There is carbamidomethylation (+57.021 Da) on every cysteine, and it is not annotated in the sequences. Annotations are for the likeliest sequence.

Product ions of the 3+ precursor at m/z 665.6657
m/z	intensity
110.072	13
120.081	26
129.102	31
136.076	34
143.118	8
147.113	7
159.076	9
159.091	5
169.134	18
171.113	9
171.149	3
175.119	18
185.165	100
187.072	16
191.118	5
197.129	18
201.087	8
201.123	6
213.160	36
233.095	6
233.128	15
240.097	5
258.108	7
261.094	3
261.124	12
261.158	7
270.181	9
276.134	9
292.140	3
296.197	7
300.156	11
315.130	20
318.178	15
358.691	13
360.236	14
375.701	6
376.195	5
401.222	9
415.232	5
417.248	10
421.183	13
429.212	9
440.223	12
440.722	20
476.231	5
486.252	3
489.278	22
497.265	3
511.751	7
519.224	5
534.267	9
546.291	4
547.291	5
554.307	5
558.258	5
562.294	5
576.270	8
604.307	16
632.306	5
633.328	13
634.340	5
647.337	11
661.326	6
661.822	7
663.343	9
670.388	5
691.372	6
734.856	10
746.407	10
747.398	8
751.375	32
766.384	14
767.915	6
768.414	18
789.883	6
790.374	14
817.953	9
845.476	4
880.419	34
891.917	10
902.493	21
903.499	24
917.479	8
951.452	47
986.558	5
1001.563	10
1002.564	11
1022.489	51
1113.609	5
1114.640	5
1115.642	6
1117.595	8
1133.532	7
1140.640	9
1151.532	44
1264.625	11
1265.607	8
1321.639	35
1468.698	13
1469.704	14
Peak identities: 175.12 y1 | 360.24 y3 | 489.28 y4 | 604.31 y5 | 751.38 y6 | 376.20 y6++ | 880.42 y7 | 951.45 y8 | 476.23 y8++ | 1022.49 y9 | 511.75 y9++ | 1151.53 y10 | 576.27 y10++ | 1264.63 y11 | 1321.64 y12 | 661.33 y12++ | 1468.70 y13 | 734.86 y13++ | 891.92 y16++ | 213.16 b2 | 270.18 b3 | 1133.53 y10-H2O | 789.88 y14-H2O++ | 790.37 y14-NH3++ | 185.17 a2 | 143.12 internal LG-CO | 159.08 internal GE-CO | 171.11 internal LG | 187.07 internal GE | 201.09 internal EA | 240.10 internal EQ-H2O | 258.11 internal EQ | 276.13 internal QF | 300.16 internal LGE | 315.13 internal GEQ | 120.08 Imm-F | 661.82 y12++ isotope | 1469.70 y13 isotope
Hits:
  VLGEQFGLEAAEFDEGKR (99%)
Modifications: none
Calculated monoisotopic mass: 1993.9745 Da
Precursor error: +0.4 ppm
Bonds covered: 14 of 17
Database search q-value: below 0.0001
Precursor neutral mass: 1993.975 Da
Probably co-isolated: YPVVPGHEIVGVVTEVGNK (3+), giving 147.11 y1 | 261.12 b2 | 261.16 y2 | 318.18 y3 | 417.25 y4 | 546.29 y5 | 647.34 y6 | 746.41 y7 | 845.48 y8 | 902.49 y9 | 1001.56 y10 | 1114.64 y11

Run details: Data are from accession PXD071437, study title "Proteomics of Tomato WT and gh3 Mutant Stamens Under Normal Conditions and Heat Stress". The sample comes from Solanum lycopersicum. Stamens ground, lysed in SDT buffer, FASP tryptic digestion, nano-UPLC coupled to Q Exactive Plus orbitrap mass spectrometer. The sample: strain: Micro-Tom; material: stamens from 10 mm floral buds. The protein sample was treated with trypsin for digestion.